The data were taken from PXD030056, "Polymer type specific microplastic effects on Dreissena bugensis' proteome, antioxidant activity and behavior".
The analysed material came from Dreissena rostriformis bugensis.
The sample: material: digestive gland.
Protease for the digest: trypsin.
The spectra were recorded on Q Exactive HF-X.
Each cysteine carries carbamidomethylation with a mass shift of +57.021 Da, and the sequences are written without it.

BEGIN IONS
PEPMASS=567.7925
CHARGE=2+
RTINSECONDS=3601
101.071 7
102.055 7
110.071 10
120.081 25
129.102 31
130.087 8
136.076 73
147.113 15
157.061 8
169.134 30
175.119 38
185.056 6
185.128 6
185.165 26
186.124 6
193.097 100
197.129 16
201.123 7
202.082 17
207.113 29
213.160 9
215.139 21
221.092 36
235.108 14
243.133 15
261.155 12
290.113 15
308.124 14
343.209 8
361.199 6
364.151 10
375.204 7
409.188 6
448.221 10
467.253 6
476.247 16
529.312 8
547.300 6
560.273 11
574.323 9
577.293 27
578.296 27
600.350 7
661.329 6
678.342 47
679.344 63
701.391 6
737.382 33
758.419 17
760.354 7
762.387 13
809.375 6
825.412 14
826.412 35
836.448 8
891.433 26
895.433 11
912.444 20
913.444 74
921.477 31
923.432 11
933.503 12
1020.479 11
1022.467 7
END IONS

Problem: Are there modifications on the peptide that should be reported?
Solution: No reportable modification.

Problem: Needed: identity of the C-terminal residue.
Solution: Residue: lysine (K).

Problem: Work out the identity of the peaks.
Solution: 147.113 is y1; 261.155 is y2; 574.323 is y5; 737.382 is y6; 836.448 is y7; 933.503 is y8; 467.253 is y8²⁺; 202.082 is b2; 129.102 is y1-H2O; 130.087 is y1-NH3; 185.056 is b2-NH3; 102.055 is immonium E; 136.076 is immonium Y

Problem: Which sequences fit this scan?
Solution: SNPVYAEINK (confidence 99%)
Likely co-fragmented peptide: GYSFTTTAER (2+, m/z 566.77): 175.119 is y1; 221.092 is b2; 308.124 is b3; 476.247 is y4; 577.293 is y5; 678.342 is y6; 825.412 is y7; 912.444 is y8